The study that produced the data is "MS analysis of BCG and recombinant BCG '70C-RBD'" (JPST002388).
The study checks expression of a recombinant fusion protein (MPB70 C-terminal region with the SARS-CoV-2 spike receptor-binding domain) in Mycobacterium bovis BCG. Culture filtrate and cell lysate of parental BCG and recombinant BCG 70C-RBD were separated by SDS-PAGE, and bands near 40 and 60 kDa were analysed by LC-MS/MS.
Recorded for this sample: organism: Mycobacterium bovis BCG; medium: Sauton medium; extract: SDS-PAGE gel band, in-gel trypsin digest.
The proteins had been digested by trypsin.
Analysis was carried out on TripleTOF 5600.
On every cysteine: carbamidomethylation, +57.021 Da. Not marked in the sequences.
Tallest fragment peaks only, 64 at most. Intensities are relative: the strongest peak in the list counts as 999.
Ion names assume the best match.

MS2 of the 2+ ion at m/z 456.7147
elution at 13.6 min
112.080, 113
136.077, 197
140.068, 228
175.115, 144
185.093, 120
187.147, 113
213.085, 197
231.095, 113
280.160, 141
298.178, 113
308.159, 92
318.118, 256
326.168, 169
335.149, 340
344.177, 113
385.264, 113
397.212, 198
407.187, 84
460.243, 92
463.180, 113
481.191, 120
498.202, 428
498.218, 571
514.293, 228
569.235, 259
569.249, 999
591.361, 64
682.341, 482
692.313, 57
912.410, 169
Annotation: 335.15 y2 +CR, 498.22 y3 +Y, 569.25 y4 +A, 682.34 y5 +I, 231.10 b2 +ET, 344.18 b3 +I, 318.12 y2-NH3, 481.19 y3-NH3, 213.09 b2-H2O, 326.17 b3-H2O, 397.21 b4-H2O, 136.08 immonium Y
Peptide candidates:
  ETIAYCR: 98%
Chemical formula: C38H61N11O13S
Calculated monoisotopic mass: 911.4171 Da
Precursor error: -2.5 ppm
Neutral mass: 911.415 Da
Order not shown by the fragments: E1-T2, C6-R7